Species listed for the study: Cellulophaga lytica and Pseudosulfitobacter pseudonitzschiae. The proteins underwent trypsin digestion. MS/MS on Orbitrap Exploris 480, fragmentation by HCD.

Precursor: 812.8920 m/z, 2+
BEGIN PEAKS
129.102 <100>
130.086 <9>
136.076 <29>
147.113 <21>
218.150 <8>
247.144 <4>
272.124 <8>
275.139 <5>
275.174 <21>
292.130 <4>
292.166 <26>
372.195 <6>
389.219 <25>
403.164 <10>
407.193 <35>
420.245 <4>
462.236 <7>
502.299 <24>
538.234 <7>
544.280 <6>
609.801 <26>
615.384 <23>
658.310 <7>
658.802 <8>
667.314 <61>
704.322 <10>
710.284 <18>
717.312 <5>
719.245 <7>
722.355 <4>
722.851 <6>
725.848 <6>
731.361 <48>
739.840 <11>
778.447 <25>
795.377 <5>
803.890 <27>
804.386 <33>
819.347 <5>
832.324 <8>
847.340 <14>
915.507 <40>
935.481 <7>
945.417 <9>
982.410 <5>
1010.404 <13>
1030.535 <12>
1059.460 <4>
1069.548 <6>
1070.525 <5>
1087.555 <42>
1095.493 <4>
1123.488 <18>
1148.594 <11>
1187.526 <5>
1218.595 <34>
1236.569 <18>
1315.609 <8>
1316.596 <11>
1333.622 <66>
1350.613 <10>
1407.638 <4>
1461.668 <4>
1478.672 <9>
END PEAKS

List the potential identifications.
YKDMGDHYLLNGAK (99%)

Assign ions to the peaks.
147.113: y1 | 218.150: y2 | 275.174: y3 | 389.219: y4 | 502.299: y5 | 615.384: y6 | 778.447: y7 | 915.507: y8 | 1030.535: y9 | 1087.555: y10 | 544.280: y10(2+) | 1218.595: y11 | 609.801: y11(2+) | 1333.622: y12 | 667.314: y12(2+) | 731.361: y13(2+) | 292.166: b2 | 407.193: b3 | 538.234: b4 | 710.284: b6 | 847.340: b7 | 1010.404: b8 | 1123.488: b9 | 1236.569: b10 | 1350.613: b11 | 1407.638: b12 | 704.322: b12(2+) | 1478.672: b13 | 739.840: b13(2+) | 129.102: y1-H2O | 130.086: y1-NH3 | 1069.548: y10-H2O | 1070.525: y10-NH3 | 1315.609: y12-H2O | 1316.596: y12-NH3 | 658.310: y12-H2O(2+) | 658.802: y12-NH3(2+) | 722.355: y13-H2O(2+) | 722.851: y13-NH3(2+) | 275.139: b2-NH3 | 819.347: a7 | 982.410: a8 | 1095.493: a9 | 803.890: prec-H2O(2+) | 804.386: prec-NH3(2+) | 136.076: imm. Y

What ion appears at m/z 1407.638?
Ion: b12. m/z: 1407.638. Corresponds to the first 12 residues (YKDMGDHYLLNG), charge 1+.

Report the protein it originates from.
Glutaryl-CoA dehydrogenase (Celly_1694, F0RAW2, Cellulophaga lytica), residues 154 to 167.

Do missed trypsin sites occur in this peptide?
The count is 1, after K2.

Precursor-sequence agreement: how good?
Error in ppm: -1.3 (calculated m/z 812.8930).